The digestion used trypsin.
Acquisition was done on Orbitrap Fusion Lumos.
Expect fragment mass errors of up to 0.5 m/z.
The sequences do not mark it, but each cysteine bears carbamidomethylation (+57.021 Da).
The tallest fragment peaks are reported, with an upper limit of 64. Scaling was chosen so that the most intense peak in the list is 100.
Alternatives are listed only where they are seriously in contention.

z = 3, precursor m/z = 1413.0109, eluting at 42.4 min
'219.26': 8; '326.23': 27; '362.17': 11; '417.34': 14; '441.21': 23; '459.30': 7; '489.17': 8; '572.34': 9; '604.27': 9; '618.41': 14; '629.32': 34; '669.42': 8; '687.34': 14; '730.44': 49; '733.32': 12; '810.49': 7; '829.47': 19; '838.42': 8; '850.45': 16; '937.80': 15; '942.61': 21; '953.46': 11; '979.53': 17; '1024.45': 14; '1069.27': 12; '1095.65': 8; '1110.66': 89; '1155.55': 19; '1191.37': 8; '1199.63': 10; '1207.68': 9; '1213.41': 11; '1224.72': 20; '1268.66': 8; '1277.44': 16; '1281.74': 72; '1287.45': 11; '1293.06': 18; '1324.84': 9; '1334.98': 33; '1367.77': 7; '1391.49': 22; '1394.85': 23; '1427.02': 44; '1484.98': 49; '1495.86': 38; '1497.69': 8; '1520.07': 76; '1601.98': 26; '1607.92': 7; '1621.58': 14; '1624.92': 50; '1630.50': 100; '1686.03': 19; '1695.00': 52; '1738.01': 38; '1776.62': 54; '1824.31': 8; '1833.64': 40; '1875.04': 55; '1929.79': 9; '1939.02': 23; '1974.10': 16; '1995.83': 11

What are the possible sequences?
FVDPLDYEGYADAIDEDTAYVHLETIGNPALVTPDIER, 99%

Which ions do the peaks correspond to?
mz,ion
219.26,a2+
362.17,b3+
417.34,y3+
441.21,b4-H2O+
459.30,b4+
572.34,b5+
629.32,y5+
669.42,b6-H2O+
687.34,b6+
730.44,y6+
829.47,y7+
850.45,b7+
942.61,y8+
979.53,b8+
1069.27,y19++
1095.65,y20-H2O++
1110.66,y10+
1155.55,y21++
1199.63,b10+
1207.68,y11-NH3+
1224.72,y11+
1277.44,y23++
1281.74,y12+
1293.06,y35+++
1334.98,y24++
1367.77,b12-H2O+
1391.49,y25++
1394.85,y13+
1427.02,y26++
1495.86,y14+
1520.07,y28++
1607.92,y15-NH3+
1624.92,y15+
1738.01,y16+
1824.31,y33-H2O++
1833.64,y33++
1875.04,y17+
1974.10,y18+
1995.83,y36++

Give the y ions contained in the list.
y3, y5, y6, y7, y8, y10, y11, y12, y13, y14, y15, y16, y17, y18, y19, y21, y23, y24, y25, y26, y28, y33, y35 and y36.

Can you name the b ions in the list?
b3, b4, b5, b6, b7, b8 and b10.